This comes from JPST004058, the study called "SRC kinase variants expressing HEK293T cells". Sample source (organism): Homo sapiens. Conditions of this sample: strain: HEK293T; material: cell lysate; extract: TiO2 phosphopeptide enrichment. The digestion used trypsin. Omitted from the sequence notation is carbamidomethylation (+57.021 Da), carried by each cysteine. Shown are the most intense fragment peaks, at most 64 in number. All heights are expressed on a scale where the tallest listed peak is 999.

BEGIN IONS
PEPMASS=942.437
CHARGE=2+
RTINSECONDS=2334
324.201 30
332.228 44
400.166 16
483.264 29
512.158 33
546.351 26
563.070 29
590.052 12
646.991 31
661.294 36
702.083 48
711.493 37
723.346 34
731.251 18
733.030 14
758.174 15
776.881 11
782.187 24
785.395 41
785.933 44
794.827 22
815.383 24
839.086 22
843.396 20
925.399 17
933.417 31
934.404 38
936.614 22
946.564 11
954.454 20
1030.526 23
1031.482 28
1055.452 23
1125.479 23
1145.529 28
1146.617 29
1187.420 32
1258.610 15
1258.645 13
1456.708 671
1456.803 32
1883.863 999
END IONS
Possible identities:
* Y(ph)AIPTIDAEAY(ph)AIGKK	highly likely, 90%
Modifications: phosphorylation on Y1 and phosphorylation on Y11
Explained intensity: 70%
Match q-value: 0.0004
Species: Homo sapiens
Observed mass: 1882.859 Da
Stretches of unproven order: Y1-A2, P4-T5, D7-A8, E9-A10, Y11-I13, G14-K16
Explained peaks:
332.228 y3
400.166 a3
776.881 y14-NH3++
785.395 y14++
925.399 b8
933.417 p-H2O++
1125.479 b10
1145.529 y10
1258.610 y11
1456.708 y13
1883.863 p